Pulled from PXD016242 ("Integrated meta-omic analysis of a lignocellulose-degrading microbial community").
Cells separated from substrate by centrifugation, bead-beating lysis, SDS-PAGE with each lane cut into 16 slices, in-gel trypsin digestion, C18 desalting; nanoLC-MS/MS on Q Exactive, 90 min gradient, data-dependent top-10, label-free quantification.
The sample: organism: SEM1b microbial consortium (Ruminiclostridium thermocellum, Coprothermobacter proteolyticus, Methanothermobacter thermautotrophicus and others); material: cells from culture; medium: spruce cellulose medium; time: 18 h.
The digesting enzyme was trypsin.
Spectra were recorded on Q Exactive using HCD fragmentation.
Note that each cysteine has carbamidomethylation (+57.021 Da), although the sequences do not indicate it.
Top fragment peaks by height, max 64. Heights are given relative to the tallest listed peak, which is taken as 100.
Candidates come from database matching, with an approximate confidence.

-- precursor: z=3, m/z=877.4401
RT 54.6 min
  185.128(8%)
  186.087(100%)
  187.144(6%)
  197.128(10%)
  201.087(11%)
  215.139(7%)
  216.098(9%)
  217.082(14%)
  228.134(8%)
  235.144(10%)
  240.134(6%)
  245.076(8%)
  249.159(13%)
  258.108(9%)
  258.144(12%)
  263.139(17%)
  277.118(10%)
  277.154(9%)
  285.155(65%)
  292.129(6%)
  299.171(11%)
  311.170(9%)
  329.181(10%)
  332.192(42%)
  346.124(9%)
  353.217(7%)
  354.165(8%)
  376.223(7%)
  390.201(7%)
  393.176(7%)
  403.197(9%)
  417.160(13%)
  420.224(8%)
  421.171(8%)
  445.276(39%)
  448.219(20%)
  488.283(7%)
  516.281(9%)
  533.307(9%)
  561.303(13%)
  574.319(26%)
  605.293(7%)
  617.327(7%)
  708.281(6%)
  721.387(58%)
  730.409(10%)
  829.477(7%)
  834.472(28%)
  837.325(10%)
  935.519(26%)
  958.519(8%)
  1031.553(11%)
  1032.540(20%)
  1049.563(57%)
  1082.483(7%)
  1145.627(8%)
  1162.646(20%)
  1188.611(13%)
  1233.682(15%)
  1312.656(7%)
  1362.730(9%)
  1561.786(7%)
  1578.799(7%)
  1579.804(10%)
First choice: GQVYIAEGYASEEAINTLFELGQK (prob. 99%)
Formula: C118H180N28O40 | Monoisotopic mass: 2629.2912 Da | Share of listed intensity explained: 86% | Source protein: 5,10-methenyltetrahydromethanopterin hydrogenase (hmd, Q50758) | Location: 212-235 | Protein's organism: Methanothermobacter thermautotrophicus
Peak labels: 332.192 y3; 445.276 y4; 574.319 y5; 721.387 y6; 834.472 y7; 935.519 y8; 1049.563 y9; 1162.646 y10; 1233.682 y11; 1362.730 y12; 1578.799 y14; 186.087 b2; 285.155 b3; 448.219 b4; 561.303 b5; 258.144 y2-NH3; 1031.553 y9-H2O; 1032.540 y9-NH3; 516.281 y9-H2O(2+); 1145.627 y10-NH3; 1561.786 y14-NH3; 420.224 a4; 533.307 a5; 185.128 internal IA; 187.144 internal TL-CO; 197.128 internal TL-H2O; 201.087 internal AE; 215.139 internal TL; 216.098 internal NT; 217.082 internal SE; 228.134 internal QV; 235.144 internal VY-CO; 249.159 internal YI-CO; 258.108 internal AEG; 263.139 internal VY; 277.118 internal FE; 277.154 internal YI; 292.129 internal GYA; 299.171 internal AIN; 311.170 internal INT-H2O; 329.181 internal INT; 346.124 internal SEE; 376.223 internal VYI; 390.201 internal LFE; 417.160 internal ASEE; 421.171 internal AEGY; 1579.804 y14 M+1